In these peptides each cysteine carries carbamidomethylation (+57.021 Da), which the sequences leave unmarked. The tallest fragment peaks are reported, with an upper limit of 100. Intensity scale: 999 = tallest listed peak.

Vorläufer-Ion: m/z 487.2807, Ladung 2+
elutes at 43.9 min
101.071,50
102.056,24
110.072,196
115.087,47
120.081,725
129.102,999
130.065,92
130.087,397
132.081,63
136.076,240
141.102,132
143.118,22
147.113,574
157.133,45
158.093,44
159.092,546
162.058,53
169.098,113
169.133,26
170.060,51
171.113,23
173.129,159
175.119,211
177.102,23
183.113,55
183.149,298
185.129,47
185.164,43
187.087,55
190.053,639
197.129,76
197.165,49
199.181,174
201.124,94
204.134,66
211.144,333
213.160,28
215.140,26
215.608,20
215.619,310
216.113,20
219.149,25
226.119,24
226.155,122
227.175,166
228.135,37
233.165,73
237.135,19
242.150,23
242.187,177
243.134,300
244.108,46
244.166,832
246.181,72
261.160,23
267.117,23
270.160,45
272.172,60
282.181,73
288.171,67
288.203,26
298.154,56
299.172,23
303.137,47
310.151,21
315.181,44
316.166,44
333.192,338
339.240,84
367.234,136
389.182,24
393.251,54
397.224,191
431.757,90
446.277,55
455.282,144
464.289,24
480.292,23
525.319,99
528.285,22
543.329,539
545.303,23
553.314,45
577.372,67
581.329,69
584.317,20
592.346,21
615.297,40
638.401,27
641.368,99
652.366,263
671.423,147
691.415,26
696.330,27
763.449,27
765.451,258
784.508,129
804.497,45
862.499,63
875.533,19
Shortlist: {"(+42.01)-M(+15.99)LKPLWK": "99%"}
Modified residues: acetylation on the N-terminus and oxidation on M1; Molecular formula: C47H76N10O10S; Calculated mass: 972.5467 Da; Mass error: +0.2 ppm; Intensity explained: 43%; Bond coverage: 6 of 6; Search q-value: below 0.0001; Protein match: 5'-3' exonuclease PLD4 (PLD4, Q96BZ4); Taxon: Homo sapiens; Observed mass: 972.547 Da; Stretches of unproven order: none
Annotation:
- 129.102: y1-H2O
- 130.087: y1-NH3
- 147.113: y1
- 159.092: imm(W)
- 162.058: a1
- 190.053: b1
- 272.172: y4++
- 303.137: b2
- 315.181: y2-H2O
- 316.166: y2-NH3
- 333.192: y2
- 339.240: LKP internal
- 367.234: b3-CH4SO
- 397.224: PLW internal
- 446.277: y3
- 455.282: precursor-CH4SO++
- 464.289: b4-CH4SO
- 525.319: y4-H2O
- 528.285: b4
- 543.329: y4
- 577.372: b5-CH4SO
- 641.368: b5
- 671.423: y5
- 763.449: b6-CH4SO
- 784.508: y6

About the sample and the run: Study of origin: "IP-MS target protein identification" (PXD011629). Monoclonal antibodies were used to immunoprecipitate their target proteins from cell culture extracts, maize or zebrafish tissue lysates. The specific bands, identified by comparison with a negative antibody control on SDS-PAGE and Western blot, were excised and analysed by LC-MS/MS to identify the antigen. Sample details: material: SDS-PAGE gel band of immunoprecipitate; treatment: immunoprecipitation with monoclonal antibody; extract: antibody pull-down, in-gel digest. Protease: trypsin. Note that fragmentation was by HCD.